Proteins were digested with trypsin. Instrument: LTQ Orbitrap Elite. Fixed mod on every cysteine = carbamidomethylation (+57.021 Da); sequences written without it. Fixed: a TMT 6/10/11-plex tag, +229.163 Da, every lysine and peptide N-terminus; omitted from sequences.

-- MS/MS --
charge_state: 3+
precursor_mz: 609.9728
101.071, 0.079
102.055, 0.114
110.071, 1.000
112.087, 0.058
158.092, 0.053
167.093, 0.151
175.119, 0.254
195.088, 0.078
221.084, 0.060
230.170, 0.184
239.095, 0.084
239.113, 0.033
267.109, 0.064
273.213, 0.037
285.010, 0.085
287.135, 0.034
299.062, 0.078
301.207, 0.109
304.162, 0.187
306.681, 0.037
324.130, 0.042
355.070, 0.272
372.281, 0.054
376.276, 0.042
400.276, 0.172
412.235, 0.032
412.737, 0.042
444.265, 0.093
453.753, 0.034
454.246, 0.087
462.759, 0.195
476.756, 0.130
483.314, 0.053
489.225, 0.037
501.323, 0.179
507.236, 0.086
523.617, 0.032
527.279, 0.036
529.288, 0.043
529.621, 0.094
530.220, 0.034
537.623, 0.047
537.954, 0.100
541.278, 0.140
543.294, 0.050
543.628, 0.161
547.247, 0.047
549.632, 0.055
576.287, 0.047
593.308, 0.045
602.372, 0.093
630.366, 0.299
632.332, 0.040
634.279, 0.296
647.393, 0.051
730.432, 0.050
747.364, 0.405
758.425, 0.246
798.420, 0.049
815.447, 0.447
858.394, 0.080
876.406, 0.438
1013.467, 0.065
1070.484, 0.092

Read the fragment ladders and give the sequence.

A neutral mass of 1826.897 Da follows from the precursor at m/z 609.9728 with charge 3+.

From a start of water plus a proton (19.018), the y ions read from the C-terminal end:
y1 175.119: +156.101 = R
y2 304.162: +129.043 = E
y4 547.247: +243.085 = a gap that may be D + Q, or E + N, or G + W (this step gives no order)
y5 634.279: +87.032 = S
y6 747.364: +113.085 = L/I
y7 876.406: +129.042 = E
y8 1013.467: +137.061 = H
y9 1070.484: +57.017 = G
Between the last y ion and the whole peptide (MH+): 757.42 = a gap that this step does not resolve

b ions, from the N-terminus, starting at a proton (1.007):
b1 301.207: +300.200 = A with the terminal +229.16
b2 400.276: +99.069 = V
b3 501.323: +101.047 = T
b4 630.366: +129.043 = E
b5 758.425: +128.059 = Q
b6 815.447: +57.022 = G

Result: AVTEQGHELS<243.085>ER, incomplete where a mass is shown. Leu and Ile weigh the same, so both are written L.

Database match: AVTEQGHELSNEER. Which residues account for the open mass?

NE accounts for the 243.085 gap (calc. 243.086).
The peptide's calculated mass is 1826.896 Da.

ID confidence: 99%
Assigned peaks: Imm-Q 101.071 | Imm-E 102.055 | Imm-H 110.071 | Imm-R-NH3 112.087 | y1-NH3 158.092 | internal GH-CO 167.093 | y1 175.119 | internal GH 195.088 | intact tag 230.170 | internal HE-CO 239.113 | internal HE 267.109 | a1 273.213 | y2-NH3 287.135 | b1 301.207 | y2 304.162 | internal GHE 324.130 | a2 372.281 | b2 400.276 | b7++ 476.756 | b3-H2O 483.314 | b3 501.323 | y8++ 507.236 | y4-NH3 530.220 | b8++ 541.278 | y4 547.247 | a4 602.372 | b4 630.366 | b10-H2O++ 632.332 | y5 634.279 | a5 730.432 | y6 747.364 | b5 758.425 | b6-NH3 798.420 | b6 815.447 | y7-H2O 858.394 | y7 876.406 | y8 1013.467 | y9 1070.484